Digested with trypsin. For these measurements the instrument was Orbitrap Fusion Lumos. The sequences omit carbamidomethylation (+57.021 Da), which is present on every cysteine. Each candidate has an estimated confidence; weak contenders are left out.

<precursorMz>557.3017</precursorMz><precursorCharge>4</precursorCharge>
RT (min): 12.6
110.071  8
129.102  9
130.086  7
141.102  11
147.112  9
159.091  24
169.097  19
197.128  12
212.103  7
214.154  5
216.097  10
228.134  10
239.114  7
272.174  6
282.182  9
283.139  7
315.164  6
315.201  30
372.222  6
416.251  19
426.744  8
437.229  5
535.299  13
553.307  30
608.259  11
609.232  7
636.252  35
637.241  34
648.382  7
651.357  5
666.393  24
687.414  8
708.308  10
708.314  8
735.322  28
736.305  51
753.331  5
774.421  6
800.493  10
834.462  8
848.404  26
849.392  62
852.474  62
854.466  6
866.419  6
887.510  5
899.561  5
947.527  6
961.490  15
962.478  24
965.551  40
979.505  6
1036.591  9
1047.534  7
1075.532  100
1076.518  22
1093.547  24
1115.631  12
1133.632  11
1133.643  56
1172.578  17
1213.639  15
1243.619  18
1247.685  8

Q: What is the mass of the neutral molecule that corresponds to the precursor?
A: Computed: 2225.178 Da. Method: (m/z − 1.00728) × 4.

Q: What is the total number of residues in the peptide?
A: Peptide length = 19 residues.

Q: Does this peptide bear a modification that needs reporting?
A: Nope.

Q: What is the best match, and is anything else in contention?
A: QLCDHVLLNPAIWIHTPAK
Confidence in the match: firm

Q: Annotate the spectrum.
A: 147.11 y1 +K | 315.20 y3 +PA | 416.25 y4 +T | 553.31 y5 +H | 666.39 y6 +I | 852.47 y7 +W | 426.74 y7(2+) | 965.55 y8 +I | 1036.59 y9 +A | 1133.64 y10 +P | 1247.69 y11 +N | 753.33 b6 | 866.42 b7 +L | 979.51 b8 +L | 1093.55 b9 +N | 129.10 y1-18 | 130.09 y1-17 | 535.30 y5-18 | 648.38 y6-18 | 834.46 y7-18 | 1115.63 y10-18 | 636.25 b5-18 | 637.24 b5-17 | 735.32 b6-18 | 736.31 b6-17 | 848.40 b7-18 | 849.39 b7-17 | 961.49 b8-18 | 962.48 b8-17 | 1075.53 b9-18 | 1076.52 b9-17 | 1172.58 b10-18 | 1243.62 b11-18 | 214.15 a2 | 141.10 internal PA-28 | 169.10 internal PA | 212.10 internal NP | 228.13 internal LN | 239.11 internal HT | 282.18 internal PAI | 283.14 internal NPA | 437.23 internal WIH | 110.07 imm H | 159.09 imm W

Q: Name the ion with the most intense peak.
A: The peak at m/z 1075.532 belongs to b9-18, i.e. the first 9 residues (QLCDHVLLN), charge 1+ after loss of water.

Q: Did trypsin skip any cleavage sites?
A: None present.